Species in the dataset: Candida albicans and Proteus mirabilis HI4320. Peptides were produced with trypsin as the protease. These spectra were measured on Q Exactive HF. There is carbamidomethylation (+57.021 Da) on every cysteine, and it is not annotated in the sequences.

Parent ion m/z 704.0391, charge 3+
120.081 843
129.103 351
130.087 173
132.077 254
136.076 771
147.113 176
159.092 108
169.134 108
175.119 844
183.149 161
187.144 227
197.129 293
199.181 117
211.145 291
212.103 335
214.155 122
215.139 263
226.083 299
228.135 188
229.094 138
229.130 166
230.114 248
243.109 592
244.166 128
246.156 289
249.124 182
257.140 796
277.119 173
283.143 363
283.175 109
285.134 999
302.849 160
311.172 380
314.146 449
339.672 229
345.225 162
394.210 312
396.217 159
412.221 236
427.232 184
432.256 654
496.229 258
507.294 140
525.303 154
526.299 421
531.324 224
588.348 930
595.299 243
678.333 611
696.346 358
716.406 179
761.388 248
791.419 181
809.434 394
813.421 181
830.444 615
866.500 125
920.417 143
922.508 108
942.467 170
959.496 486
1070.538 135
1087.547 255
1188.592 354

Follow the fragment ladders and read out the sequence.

The precursor's neutral mass is 2109.095 Da, given m/z 704.0391 and charge 3+.

Reading the y ions from the C-terminus, with water plus a proton (19.018) as the start:
y1 175.119: +156.101 = R
y2 246.156: +71.037 = A
y3 345.225: +99.069 = V
y4 432.256: +87.031 = S
y5 531.324: +99.068 = V
y6 588.348: +57.024 = G
y7 716.406: +128.058 = Q
y8 830.444: +114.038 = N
y9 959.496: +129.052 = E
y10 1087.547: +128.051 = Q
y11 1188.592: +101.045 = T
The last y ion falls 921.51 short of MH+, which corresponds to a stretch that the mass alone does not identify

Here is the b series, read from the N-terminus and starting from a proton (1.007):
b2 285.134: +284.127 = a gap (could be F + H, in either order)
b4 496.229: +211.095 = a gap (could be N + P, in either order)
b5 595.299: +99.070 = V
b6 696.346: +101.047 = T
b7 809.434: +113.088 = L/I
b8 922.508: +113.074 = L/I

These steps get as far as <284.127><211.095>VTLLTQENQGVSVAR, leaving the gaps open. Read L as L or I.

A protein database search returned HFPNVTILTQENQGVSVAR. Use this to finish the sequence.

284.127: HF, 284.127 by calculation
211.095: PN, 211.096 by calculation
Calculated mass 2109.097 Da; observed 2109.095 Da.

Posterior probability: 99%
Annotation:
285.134	b2
588.348	y6
175.119	y1
120.081	Imm-F
257.140	a2
432.256	y4
830.444	y8
678.333	b6-H2O
243.109	internal-NQ
959.496	y9
809.434	b7
311.172	internal-PNV
696.346	b6
1188.592	y11
212.103	internal-PN
197.129	internal-TI-H2O
246.156	y2
215.139	internal-TI
496.229	b4
1087.547	y10
230.114	internal-TQ
595.299	b5
412.221	internal-PNVT
339.672	b6-H2O^2
187.144	internal-TI-CO
531.324	y5
791.419	b7-H2O
813.421	y8-NH3
716.406	y7
942.467	y9-NH3
229.130	y2-NH3
345.225	y3
396.217	b7-H2O^2
525.303	internal-PNVTI
922.508	b8